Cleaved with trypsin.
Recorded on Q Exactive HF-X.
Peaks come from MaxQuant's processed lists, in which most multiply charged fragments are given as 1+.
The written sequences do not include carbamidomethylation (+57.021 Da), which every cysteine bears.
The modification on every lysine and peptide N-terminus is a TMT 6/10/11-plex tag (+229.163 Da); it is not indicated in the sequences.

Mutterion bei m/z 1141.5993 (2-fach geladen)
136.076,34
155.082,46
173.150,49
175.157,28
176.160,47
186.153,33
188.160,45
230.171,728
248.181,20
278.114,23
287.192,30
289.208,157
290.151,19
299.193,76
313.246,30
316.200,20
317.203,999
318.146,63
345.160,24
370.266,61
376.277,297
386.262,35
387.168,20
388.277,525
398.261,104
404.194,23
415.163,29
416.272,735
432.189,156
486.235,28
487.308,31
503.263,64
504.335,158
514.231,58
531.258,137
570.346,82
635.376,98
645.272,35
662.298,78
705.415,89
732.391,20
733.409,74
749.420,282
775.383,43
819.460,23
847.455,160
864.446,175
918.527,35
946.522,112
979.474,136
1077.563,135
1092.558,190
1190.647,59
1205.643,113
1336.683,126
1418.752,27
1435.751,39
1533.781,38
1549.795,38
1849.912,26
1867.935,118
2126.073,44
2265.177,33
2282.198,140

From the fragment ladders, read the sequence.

The precursor at m/z 1141.5993, charge 2+, has a neutral mass of 2281.184 Da.

y series, C-terminal residue first, counted from water plus a proton (19.018):
y1 376.277: +357.259 = K(+229.16)
y2 504.335: +128.058 = Q
y3 635.376: +131.041 = M
y4 749.420: +114.044 = N
y5 864.446: +115.026 = D
y6 979.474: +115.028 = D
y7 1092.558: +113.084 = L/I
y8 1205.643: +113.085 = L/I
y9 1336.683: +131.040 = M
y10 1435.751: +99.068 = V
y11 1549.795: +114.044 = N
Delta (MH+ - last y): 732.40 = an open gap

Take a proton (1.007) as the start and read the b series from the N-terminus:
b1 317.203: +316.196 = S with the terminal +229.16
b2 416.272: +99.069 = V
b4 570.346: +154.074 = a gap that could be G + P
b5 733.409: +163.063 = Y
b6 847.455: +114.046 = N
b7 946.522: +99.067 = V
b8 1077.563: +131.041 = M
b9 1190.647: +113.084 = L/I
b11 1418.752: +228.105 = a gap that could be D + L/I, or E + V, or M + P, or N + N
b12 1533.781: +115.029 = D

So far the sequence reads SV(154.074 Da)YNVMLLDDNMQK, with masses in place of the unread parts. I and L are not distinguished.

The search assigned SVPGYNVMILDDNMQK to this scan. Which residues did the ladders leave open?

154.074 Da is PG, whose residues add up to 154.074.
The peptide's calculated mass is 2281.185 Da.

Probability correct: 99%
Peak annotations: imm. Y (136.076), PG internal (155.082), whole tag (230.171), YN internal (278.114), a1 (289.208), b1 (317.203), PGY internal (318.146), NVM internal (345.160), y1 (376.277), a2 (388.277), b2-H2O (398.261), b2 (416.272), PGYN internal (432.189), y2-NH3 (487.308), y2 (504.335), PGYNV internal (531.258), b4 (570.346), y3 (635.376), PGYNVM internal (662.298), a5 (705.415), y4-NH3 (732.391), b5 (733.409), y4 (749.420), a6 (819.460), b6 (847.455), y5 (864.446), a7 (918.527), b7 (946.522), y6 (979.474), b8 (1077.563), y7 (1092.558), b9 (1190.647), y8 (1205.643), y9 (1336.683), b11 (1418.752), y10 (1435.751), b12 (1533.781), y11 (1549.795), y14-NH3 (1849.912), p (2282.198)